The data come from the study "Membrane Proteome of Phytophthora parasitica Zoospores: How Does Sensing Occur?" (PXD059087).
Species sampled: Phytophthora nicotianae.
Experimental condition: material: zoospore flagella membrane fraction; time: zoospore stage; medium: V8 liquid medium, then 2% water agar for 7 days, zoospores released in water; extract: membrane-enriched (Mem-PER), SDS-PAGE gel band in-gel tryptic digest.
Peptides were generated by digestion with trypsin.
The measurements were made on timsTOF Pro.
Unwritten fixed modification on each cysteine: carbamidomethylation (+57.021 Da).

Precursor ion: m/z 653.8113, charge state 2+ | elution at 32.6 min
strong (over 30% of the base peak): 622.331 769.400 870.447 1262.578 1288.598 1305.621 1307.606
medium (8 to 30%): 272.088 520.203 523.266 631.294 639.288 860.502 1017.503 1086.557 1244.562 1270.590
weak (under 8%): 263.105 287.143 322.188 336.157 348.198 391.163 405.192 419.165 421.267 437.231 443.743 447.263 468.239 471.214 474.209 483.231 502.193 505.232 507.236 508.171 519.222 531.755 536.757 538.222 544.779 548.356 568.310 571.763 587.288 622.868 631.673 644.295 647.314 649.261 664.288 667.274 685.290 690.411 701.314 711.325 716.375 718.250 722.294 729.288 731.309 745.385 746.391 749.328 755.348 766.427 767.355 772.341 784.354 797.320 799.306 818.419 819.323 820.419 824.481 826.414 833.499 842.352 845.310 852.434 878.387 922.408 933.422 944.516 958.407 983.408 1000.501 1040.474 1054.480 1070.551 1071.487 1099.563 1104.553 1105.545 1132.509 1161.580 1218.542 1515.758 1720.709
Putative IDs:
* DSSFTFVSNFR - very high, 99%
Mods: none | Formula: C59H83N15O19 | Precursor error: +6.9 ppm | Explained intensity: 41% | Bonds covered: 8 of 10 | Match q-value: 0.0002 | Precursor neutral mass: 1305.608 Da | Termini: one end was not made by the enzyme | Order not shown by the fragments: D1-S2, S8-N9
Annotated peaks:
b3-18: 272.088
y2: 322.188
SFT internal: 336.157
b5-18: 520.203
y4: 523.266
b5: 538.222
y10-18(2+): 587.288
y5: 622.331
b6-18: 667.274
b6: 685.290
y6: 769.400
b7: 784.354
y7-18: 852.434
y7: 870.447
y8-17: 1000.501
y8: 1017.503
y9-18: 1086.557
y9: 1104.553
b10: 1132.509